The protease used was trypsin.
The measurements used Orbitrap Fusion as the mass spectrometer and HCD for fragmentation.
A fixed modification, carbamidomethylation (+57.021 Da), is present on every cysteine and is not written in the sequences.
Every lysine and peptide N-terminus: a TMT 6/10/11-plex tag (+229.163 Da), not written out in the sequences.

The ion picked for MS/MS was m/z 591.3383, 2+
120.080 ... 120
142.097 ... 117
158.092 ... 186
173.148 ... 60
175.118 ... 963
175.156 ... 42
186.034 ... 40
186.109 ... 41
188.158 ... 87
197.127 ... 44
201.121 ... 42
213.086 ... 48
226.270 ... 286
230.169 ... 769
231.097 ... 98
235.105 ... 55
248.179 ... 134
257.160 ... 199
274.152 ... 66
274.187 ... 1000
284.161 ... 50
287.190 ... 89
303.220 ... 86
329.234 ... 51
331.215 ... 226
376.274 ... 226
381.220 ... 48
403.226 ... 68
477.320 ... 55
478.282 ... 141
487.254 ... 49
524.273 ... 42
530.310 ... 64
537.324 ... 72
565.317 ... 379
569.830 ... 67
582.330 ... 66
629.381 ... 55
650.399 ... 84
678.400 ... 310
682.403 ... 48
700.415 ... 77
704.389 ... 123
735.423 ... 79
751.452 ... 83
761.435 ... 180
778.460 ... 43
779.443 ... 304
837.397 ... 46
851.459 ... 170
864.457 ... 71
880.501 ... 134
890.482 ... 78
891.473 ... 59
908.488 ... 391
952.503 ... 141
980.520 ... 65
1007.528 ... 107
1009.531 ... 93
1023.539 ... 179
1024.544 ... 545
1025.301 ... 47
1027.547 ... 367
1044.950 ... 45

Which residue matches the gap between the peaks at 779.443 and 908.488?
The match is glutamate (E): gap 129.045, residue mass 129.043.

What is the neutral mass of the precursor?
With 1.00728 as the proton mass, (m/z − 1.00728) × 2 = 1180.662 Da.

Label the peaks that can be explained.
175.118: y1; 274.187: y2; 403.226: y3; 704.389: y6; 851.459: y7; 331.215: b1; 478.282: b2; 565.317: b3; 678.400: b4; 779.443: b5; 908.488: b6; 158.092: y1-NH3; 257.160: y2-NH3; 487.254: y4-NH3; 761.435: b5-H2O; 890.482: b6-H2O; 303.220: a1; 537.324: a3; 751.452: a5; 582.330: precursor-H2O(2+); 201.121: int. SL; 213.086: int. TE-H2O; 231.097: int. TE; 235.105: int. FS; 120.080: Imm-F; 230.169: tag ion

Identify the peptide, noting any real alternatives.
- TFSLTEVR | very high

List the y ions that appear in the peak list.
y1, y2, y3, y6 and y7.

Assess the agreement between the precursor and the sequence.
theoretical_mz=591.3400; error=-2.9 ppm.